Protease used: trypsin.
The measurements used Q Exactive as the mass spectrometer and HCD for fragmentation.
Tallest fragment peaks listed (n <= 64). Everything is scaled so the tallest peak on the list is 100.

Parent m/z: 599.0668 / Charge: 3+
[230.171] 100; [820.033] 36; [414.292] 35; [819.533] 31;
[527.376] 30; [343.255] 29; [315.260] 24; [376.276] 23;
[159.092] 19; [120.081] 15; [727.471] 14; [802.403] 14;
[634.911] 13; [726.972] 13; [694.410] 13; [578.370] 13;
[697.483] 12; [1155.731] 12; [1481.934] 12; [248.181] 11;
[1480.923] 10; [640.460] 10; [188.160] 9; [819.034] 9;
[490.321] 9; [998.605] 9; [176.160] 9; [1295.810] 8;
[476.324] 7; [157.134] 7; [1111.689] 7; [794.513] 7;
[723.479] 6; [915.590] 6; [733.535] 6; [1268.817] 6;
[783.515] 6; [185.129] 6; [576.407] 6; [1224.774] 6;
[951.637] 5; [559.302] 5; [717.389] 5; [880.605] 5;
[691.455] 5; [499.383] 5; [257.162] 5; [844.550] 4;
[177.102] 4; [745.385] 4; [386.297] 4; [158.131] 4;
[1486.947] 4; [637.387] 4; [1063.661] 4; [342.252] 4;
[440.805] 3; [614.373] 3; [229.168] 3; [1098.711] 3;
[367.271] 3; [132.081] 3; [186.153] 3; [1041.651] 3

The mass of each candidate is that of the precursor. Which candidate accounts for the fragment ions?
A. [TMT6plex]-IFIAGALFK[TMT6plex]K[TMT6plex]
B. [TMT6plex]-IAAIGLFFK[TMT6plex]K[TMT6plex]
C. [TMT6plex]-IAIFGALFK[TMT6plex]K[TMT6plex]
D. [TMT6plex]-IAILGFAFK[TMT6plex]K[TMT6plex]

D, i.e. [TMT6plex]-IAILGFAFK[TMT6plex]K[TMT6plex].

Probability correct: 99%
Peak labels: 120.081 (immonium F) | 157.134 (int. AI-CO) | 185.129 (int. AI) | 230.171 (cleaved tag) | 315.260 (a1) | 343.255 (b1) | 367.271 (y2++) | 376.276 (y1) | 386.297 (a2) | 414.292 (b2) | 440.805 (y3++) | 476.324 (y4++) | 499.383 (a3) | 527.376 (b3) | 578.370 (y6++) | 634.911 (y7++) | 640.460 (b4) | 691.455 (y8++) | 697.483 (b5) | 726.972 (y9++) | 727.471 (y9++ 13C) | 733.535 (y2) | 844.550 (b6) | 880.605 (y3) | 915.590 (b7) | 951.637 (y4) | 1098.711 (y5) | 1155.731 (y6) | 1268.817 (y7)